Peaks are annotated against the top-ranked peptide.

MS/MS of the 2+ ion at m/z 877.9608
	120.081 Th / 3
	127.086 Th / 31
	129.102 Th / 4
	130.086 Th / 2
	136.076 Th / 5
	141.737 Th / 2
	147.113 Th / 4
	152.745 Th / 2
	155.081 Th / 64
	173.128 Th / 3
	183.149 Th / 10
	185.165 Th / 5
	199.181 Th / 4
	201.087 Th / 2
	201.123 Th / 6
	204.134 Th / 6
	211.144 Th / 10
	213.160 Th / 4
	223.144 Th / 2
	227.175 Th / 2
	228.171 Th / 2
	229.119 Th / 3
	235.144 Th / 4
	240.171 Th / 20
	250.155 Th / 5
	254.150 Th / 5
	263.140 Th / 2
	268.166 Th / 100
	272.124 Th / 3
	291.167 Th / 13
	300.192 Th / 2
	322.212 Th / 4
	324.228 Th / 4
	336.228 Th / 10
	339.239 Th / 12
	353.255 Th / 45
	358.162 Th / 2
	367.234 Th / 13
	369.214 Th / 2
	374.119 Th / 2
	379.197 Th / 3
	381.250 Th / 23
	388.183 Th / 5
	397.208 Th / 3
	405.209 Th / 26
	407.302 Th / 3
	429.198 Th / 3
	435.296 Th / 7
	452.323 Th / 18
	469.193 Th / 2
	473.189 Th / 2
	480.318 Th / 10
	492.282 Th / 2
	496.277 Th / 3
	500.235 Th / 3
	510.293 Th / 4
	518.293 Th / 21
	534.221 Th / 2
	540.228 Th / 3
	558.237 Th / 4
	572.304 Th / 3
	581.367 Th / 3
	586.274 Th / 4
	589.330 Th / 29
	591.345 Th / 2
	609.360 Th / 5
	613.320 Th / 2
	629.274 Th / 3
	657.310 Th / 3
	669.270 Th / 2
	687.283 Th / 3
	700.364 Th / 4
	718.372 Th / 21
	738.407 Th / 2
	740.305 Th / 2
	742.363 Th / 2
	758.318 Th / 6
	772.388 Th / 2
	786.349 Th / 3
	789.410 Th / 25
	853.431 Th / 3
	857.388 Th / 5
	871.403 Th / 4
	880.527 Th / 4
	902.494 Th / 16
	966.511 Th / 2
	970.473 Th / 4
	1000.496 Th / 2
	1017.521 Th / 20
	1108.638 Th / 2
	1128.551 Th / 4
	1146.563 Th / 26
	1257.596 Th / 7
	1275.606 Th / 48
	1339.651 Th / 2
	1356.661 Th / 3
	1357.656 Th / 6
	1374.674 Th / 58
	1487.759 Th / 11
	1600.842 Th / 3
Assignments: b3 (268.17), b2 (155.08), y13 (1374.67), y12 (1275.61), a4 (353.26), a2 (127.09), y6 (589.33), y4 (405.21), y11 (1146.56), y8 (789.41), b4 (381.25), y5 (518.29), y7 (718.37), y10 (1017.52), a3 (240.17), a5 (452.32), y9 (902.49), y3 (291.17), y14 (1487.76), b5 (480.32), int(PL) (211.14), int(PL-CO) (183.15), y12-H2O (1257.60), y13-NH3 (1357.66), y2 (204.13), int(VE-CO) (201.12), int(IV-CO) (185.17), y4-NH3 (388.18), b3-H2O (250.16), b6 (609.36), int(PLI) (324.23), int(IV) (213.16), y1-H2O (129.10), y1 (147.11), int(LI-CO) (199.18), y11-H2O (1128.55), y7-H2O (700.36), a6 (581.37), y13-H2O (1356.66), b8 (853.43), y15 (1600.84), int(VE) (229.12), int(EDLA) (429.20), int(AEA) (272.12), y6-NH3 (572.30), y8-NH3 (772.39), int(VEED) (473.19), y10-NH3 (1000.50), b6-H2O (591.35), b9 (966.51), y1-NH3 (130.09), int(LI) (227.18), b7 (738.41), int(EED) (374.12), int(AE) (201.09), int(VEE) (358.16)
Possible peptides:
1) GPLIVEEDLAEALNSGK (very high)
Theoretical neutral mass: 1753.9098 Da
Precursor error: -1.6 ppm
Backbone bonds with an ion: 15 of 16
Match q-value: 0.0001
Taxon: Dehalobacter restrictus
Neutral mass: 1753.907 Da
Order not shown by the fragments: G1-P2

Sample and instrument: Origin (species): Dehalobacter restrictus. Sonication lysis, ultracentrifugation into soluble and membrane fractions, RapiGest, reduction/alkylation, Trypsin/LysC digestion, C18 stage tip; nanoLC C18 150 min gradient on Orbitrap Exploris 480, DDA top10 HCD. Peptides were generated by digestion with trypsin. Instrument: Orbitrap Exploris 480, HCD.